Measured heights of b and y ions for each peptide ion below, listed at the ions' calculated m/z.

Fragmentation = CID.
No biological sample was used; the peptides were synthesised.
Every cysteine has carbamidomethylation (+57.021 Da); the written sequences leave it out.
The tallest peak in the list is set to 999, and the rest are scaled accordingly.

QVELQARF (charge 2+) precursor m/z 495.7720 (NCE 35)
166.086 = 466 = y1; 228.134 = 200 = b2; 322.187 = 466 = y2; 357.177 = 67 = b3; 382.208 = 266 = y6²⁺;
393.224 = 932 = y3; 413.233 = 999 = b7²⁺; 470.261 = 133 = b4; 521.283 = 733 = y4; 634.367 = 266 = y5;
763.410 = 533 = y6; 825.458 = 266 = b7

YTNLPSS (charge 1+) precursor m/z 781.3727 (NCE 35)
265.118 = 40 = b2; 290.135 = 220 = y3; 379.161 = 330 = b3; 403.219 = 50 = y4; 492.245 = 999 = b4;
517.262 = 10 = y5; 589.298 = 50 = b5; 676.330 = 90 = b6

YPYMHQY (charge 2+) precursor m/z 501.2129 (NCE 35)
182.081 = 110 = y1; 261.123 = 140 = b2; 310.140 = 90 = y2; 346.647 = 10 = b5²⁺; 371.155 = 130 = y5²⁺;
410.676 = 350 = b6²⁺; 419.681 = 999 = y6²⁺; 424.187 = 40 = b3; 447.199 = 90 = y3; 555.227 = 20 = b4;
578.239 = 90 = y4; 692.286 = 250 = b5; 741.302 = 390 = y5; 820.345 = 100 = b6; 838.355 = 190 = y6

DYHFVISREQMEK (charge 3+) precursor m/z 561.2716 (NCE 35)
268.131 = 31 = y4²⁺; 276.155 = 31 = y2; 279.098 = 21 = b2; 407.196 = 31 = y3; 410.703 = 10 = y6²⁺;
416.156 = 156 = b3; 454.219 = 52 = y7²⁺; 509.759 = 21 = b8²⁺; 510.761 = 83 = y8²⁺; 535.254 = 125 = y4;
574.280 = 21 = b9²⁺; 633.829 = 999 = y10²⁺; 638.309 = 135 = b10²⁺; 662.293 = 94 = b5; 664.297 = 31 = y5;
702.359 = 604 = y11²⁺; 703.830 = 114 = b11²⁺; 768.351 = 177 = b12²⁺; 775.377 = 21 = b6; 862.409 = 21 = b7;
907.430 = 31 = y7; 1020.514 = 21 = y8; 1119.583 = 10 = y9

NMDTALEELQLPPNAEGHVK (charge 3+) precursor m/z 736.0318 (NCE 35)
246.181 = 40 = y2; 361.118 = 20 = b3; 426.222 = 60 = y8²⁺; 440.262 = 10 = y4; 462.165 = 40 = b4;
474.749 = 220 = y9²⁺; 531.291 = 60 = y10²⁺; 533.202 = 50 = b5; 595.320 = 30 = y11²⁺; 640.341 = 20 = y6;
646.286 = 40 = b6; 651.862 = 50 = y12²⁺; 716.383 = 70 = y13²⁺; 775.329 = 20 = b7; 780.904 = 80 = y14²⁺;
837.446 = 200 = y15²⁺; 851.437 = 30 = y8; 872.965 = 160 = y16²⁺; 904.372 = 20 = b8; 923.489 = 180 = y17²⁺;
948.490 = 210 = y9; 981.002 = 999 = y18²⁺; 1017.456 = 10 = b9; 1030.491 = 20 = b19²⁺; 1046.523 = 50 = y19²⁺;
1061.574 = 20 = y10; 1145.514 = 50 = b10; 1258.598 = 50 = b11

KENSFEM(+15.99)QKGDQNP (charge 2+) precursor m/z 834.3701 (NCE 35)
358.172 = 272 = y3; 530.221 = 91 = y5; 606.288 = 272 = b5; 655.788 = 182 = b11²⁺; 658.315 = 363 = y6;
735.331 = 545 = b6; 770.323 = 908 = y13²⁺; 776.838 = 91 = b13²⁺; 786.374 = 91 = y7; 882.366 = 272 = b7;
933.409 = 636 = y8; 1010.425 = 272 = b8; 1062.452 = 363 = y9; 1138.520 = 363 = b9; 1209.521 = 182 = y10;
1296.552 = 272 = y11; 1310.568 = 999 = b11; 1410.595 = 182 = y12

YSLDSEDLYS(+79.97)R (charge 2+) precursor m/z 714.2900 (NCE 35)
251.103 = 350 = b2; 342.117 = 649 = y2; 364.187 = 80 = b3; 367.149 = 30 = y5²⁺; 475.187 = 470 = y7²⁺;
479.214 = 999 = b4; 505.181 = 390 = y3; 532.700 = 40 = y8²⁺; 566.246 = 60 = b5; 589.242 = 649 = y9²⁺;
618.265 = 350 = y4; 632.758 = 110 = y10²⁺; 695.288 = 440 = b6; 733.292 = 819 = y5; 810.315 = 380 = b7;
862.334 = 60 = y6; 923.399 = 240 = b8; 949.366 = 859 = y7; 1064.393 = 809 = y8; 1086.463 = 180 = b9;
1177.477 = 340 = y9; 1253.461 = 20 = b10

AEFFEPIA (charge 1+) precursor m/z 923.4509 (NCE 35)
300.192 = 150 = y3; 348.155 = 30 = b3; 429.234 = 50 = y4; 495.224 = 40 = b4; 576.303 = 130 = y5;
624.266 = 999 = b5; 721.319 = 60 = b6; 723.371 = 110 = y6; 834.403 = 689 = b7; 852.414 = 80 = y7

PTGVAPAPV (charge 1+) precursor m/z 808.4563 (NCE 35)
256.129 = 10 = b3; 286.176 = 20 = y3; 355.198 = 60 = b4; 383.229 = 430 = y4; 426.235 = 310 = b5;
454.266 = 210 = y5; 523.287 = 90 = b6; 594.325 = 999 = b7; 610.356 = 20 = y7; 691.377 = 90 = b8;
711.404 = 20 = y8

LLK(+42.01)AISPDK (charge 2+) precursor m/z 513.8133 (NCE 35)
227.175 = 200 = b2; 262.140 = 10 = y2; 359.193 = 260 = y3; 383.247 = 60 = b7²⁺; 397.281 = 649 = b3;
400.729 = 559 = y7²⁺; 446.225 = 729 = y4; 457.271 = 170 = y8²⁺; 468.318 = 290 = b4; 559.309 = 310 = y5;
581.402 = 390 = b5; 630.346 = 909 = y6; 668.434 = 130 = b6; 765.487 = 10 = b7; 800.451 = 999 = y7;
880.514 = 60 = b8; 913.535 = 40 = y8

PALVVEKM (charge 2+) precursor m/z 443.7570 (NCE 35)
150.058 = 300 = y1; 169.097 = 649 = b2; 278.153 = 260 = y2; 282.181 = 519 = b3; 303.170 = 10 = y5²⁺;
359.712 = 50 = y6²⁺; 369.231 = 360 = b7²⁺; 381.250 = 480 = b4; 395.231 = 30 = y7²⁺; 407.196 = 210 = y3;
480.318 = 310 = b5; 506.264 = 669 = y4; 605.333 = 649 = y5; 609.361 = 819 = b6; 718.417 = 999 = y6;
737.456 = 330 = b7; 789.454 = 260 = y7